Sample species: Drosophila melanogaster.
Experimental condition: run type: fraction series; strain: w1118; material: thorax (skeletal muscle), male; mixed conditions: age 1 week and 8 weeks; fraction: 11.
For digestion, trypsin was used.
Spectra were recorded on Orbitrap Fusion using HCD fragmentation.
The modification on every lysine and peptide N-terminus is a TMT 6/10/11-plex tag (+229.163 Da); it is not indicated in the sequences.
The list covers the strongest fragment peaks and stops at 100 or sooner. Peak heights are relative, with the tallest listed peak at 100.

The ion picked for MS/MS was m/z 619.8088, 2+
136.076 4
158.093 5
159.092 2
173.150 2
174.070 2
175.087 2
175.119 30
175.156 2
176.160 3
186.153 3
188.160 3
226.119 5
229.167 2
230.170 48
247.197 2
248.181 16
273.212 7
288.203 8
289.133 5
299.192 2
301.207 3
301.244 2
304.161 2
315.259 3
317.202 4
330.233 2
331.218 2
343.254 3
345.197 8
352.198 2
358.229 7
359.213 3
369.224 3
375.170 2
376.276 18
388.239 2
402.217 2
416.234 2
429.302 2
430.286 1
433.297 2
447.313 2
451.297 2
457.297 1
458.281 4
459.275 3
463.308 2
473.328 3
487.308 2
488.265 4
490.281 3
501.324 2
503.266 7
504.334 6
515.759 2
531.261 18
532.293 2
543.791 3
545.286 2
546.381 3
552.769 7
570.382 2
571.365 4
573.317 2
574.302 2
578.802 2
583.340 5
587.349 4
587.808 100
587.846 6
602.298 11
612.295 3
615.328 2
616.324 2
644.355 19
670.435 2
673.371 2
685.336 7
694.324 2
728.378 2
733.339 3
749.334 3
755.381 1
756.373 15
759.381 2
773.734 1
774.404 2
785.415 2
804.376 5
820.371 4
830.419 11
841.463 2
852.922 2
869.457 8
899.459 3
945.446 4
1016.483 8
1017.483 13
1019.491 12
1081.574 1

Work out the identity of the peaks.
175.119 is y1, 490.281 is y4, 345.197 is b1, 416.234 is b2, 531.261 is b3, 602.298 is b4, 749.334 is b5, 820.371 is b6, 158.093 is y1-NH3, 289.133 is y2-NH3, 402.217 is y3-NH3, 573.317 is y5-CH4SO, 644.355 is y6-CH4SO, 759.381 is y7-CH4SO, 830.419 is y8-CH4SO, 685.336 is b5-CH4SO, 756.373 is b6-CH4SO, 869.457 is b7-CH4SO, 317.202 is a1, 388.239 is a2, 503.266 is a3, 574.302 is a4, 587.808 is parent-CH4SO 2+, 230.170 is whole tag

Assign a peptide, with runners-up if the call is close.
DADAM(+15.99)ALMR
Chance of being right: 99%

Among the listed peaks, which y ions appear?
y1 and y4.

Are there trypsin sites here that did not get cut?
Zero.

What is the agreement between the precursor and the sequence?
The computed m/z is 619.8072; the error is therefore +2.6 ppm.

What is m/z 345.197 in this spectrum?
For m/z 345.197, the assignment is b1: the first residue (D), charge 1+.